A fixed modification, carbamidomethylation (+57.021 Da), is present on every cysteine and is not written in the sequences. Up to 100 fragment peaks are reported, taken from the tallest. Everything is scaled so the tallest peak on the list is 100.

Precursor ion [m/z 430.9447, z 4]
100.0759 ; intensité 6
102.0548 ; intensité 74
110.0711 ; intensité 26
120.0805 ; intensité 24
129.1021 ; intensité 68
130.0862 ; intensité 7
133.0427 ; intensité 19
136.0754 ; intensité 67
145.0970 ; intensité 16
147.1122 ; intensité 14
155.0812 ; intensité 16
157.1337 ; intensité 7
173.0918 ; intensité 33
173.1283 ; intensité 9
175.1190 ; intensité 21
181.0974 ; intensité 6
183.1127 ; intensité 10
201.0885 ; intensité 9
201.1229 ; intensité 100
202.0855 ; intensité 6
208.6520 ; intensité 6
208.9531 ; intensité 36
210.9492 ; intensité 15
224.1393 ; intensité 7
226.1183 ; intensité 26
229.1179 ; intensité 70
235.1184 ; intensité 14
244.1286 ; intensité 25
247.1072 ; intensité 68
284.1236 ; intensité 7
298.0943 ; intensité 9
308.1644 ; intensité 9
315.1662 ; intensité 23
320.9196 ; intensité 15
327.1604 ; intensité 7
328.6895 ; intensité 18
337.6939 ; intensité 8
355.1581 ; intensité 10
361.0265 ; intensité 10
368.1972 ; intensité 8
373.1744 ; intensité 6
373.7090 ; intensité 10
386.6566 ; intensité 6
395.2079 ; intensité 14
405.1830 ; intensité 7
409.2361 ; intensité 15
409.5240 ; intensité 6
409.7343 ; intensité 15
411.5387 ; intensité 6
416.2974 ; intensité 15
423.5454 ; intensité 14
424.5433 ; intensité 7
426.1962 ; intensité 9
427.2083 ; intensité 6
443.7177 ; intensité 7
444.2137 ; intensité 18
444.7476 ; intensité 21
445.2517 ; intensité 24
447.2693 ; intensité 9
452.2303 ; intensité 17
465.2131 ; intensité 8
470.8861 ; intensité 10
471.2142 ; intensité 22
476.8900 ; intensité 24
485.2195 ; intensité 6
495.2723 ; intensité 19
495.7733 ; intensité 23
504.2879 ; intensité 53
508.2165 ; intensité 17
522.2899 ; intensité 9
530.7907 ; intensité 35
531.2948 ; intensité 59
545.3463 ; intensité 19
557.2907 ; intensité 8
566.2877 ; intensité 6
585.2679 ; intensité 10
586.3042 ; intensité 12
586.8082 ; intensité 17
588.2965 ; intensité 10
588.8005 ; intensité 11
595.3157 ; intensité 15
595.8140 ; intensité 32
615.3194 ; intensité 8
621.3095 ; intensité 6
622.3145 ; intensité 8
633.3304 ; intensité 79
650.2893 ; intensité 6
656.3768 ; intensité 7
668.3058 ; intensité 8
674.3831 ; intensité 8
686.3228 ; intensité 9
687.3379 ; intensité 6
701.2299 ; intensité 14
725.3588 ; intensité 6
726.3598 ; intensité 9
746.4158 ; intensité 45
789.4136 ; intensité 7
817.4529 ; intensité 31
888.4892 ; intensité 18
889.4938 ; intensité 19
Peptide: EYCHEVNDEELRK (confident, 99%)
Precursor error: -1.5 ppm | Matched intensity: 24% | Cleavages seen: 9 of 12 | Source protein: Polyribonucleotide nucleotidyltransferase (pnp, A0A6N2RIY3) | Residues the ladder does not order: E1-Y2, E5-V6, L11-R12
Identified fragments: a1 (102.0548); imm H (110.0711); y1-H2O (129.1021); y1-NH3 (130.0862); imm C(cam) (133.0427); imm Y (136.0754); y1 (147.1122); y3²⁺ (208.6520); y5-H2O²⁺ (328.6895); y5²⁺ (337.6939); y6²⁺ (395.2079); y3 (416.2974); y10³⁺ (423.5454); y7-NH3²⁺ (443.7177); y7²⁺ (452.2303); y11³⁺ (476.8900); y4 (545.3463); y9²⁺ (566.2877); y5-H2O (656.3768); y5 (674.3831); b5-H2O (701.2299); y6 (789.4136)
Probable second peptide in the scan: VEATAAIEGSGKR (3+), giving y1 (175.1190); b2 (229.1179); y4 (447.2693); y5 (504.2879); y6 (633.3304); y7 (746.4158); y8 (817.4529); y9 (888.4892)

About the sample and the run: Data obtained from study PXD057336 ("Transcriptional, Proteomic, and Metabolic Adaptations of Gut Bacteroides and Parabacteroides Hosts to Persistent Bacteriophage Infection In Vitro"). Proteins were subjected to digestion with trypsin. Tandem mass spectra were obtained on Orbitrap Exploris 480 by means of HCD fragmentation.